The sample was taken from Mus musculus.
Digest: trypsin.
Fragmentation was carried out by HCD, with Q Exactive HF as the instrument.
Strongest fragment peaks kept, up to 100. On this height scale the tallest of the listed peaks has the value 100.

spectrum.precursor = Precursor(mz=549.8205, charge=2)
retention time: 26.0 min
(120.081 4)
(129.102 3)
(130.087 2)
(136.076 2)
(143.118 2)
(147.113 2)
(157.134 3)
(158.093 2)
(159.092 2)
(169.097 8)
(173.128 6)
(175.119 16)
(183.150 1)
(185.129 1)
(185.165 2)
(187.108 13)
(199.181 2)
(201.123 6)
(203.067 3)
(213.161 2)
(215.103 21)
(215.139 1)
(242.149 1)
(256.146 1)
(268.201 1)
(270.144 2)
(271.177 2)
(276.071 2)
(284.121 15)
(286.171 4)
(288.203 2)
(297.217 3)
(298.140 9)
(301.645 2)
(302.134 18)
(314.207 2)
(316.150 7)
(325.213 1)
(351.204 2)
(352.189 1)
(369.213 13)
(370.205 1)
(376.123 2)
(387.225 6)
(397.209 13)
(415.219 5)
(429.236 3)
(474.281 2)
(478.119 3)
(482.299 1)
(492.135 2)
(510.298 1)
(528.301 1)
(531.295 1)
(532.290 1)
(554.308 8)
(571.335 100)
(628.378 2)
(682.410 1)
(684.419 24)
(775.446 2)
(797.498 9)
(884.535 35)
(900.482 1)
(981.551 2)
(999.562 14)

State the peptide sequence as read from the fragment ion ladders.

The neutral mass calculated from the precursor m/z 549.8205 and charge 2+ is 1097.626 Da.

Take water plus a proton (19.018) as the start and read the y series from the C-terminus:
y1 175.119: +156.101 = R
y2 288.203: +113.084 = L/I
y3 474.281: +186.078 = W
y4 571.335: +97.054 = P
y5 684.419: +113.084 = L/I
y6 797.498: +113.079 = L/I
y7 884.535: +87.037 = S
y8 999.562: +115.027 = D
From the final y ion to the full peptide (MH+): 99.07 = V

b ladder from the N-terminus, baseline proton = 1.007:
b2 215.103: +214.096 = a mass that would fit D + V
b3 302.134: +87.031 = S
b4 415.219: +113.085 = L/I
b5 528.301: +113.082 = L/I

With a calculated mass of 1097.623 Da, VDSLIPWIR is the matched peptide. Note that the steps do not separate L from I.

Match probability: 0.99
Ion assignments: 571.335 y4 | 884.535 y7 | 684.419 y5 | 215.103 b2 | 302.134 b3 | 175.119 y1 | 284.121 b3-18 | 999.562 y8 | 397.209 b4-18 | 187.108 a2 | 797.498 y6 | 298.140 internal DSL-18 | 554.308 y4-17 | 316.150 internal DSL | 173.128 internal SL-28 | 201.123 internal SL | 387.225 a4 | 415.219 b4 | 286.171 y4(2+) | 429.236 internal DSLI | 203.067 internal DS | 474.281 y3 | 271.177 y2-17 | 981.551 y8-18 | 288.203 y2 | 314.207 internal SLI | 158.093 y1-17 | 159.092 W immonium | 528.301 b5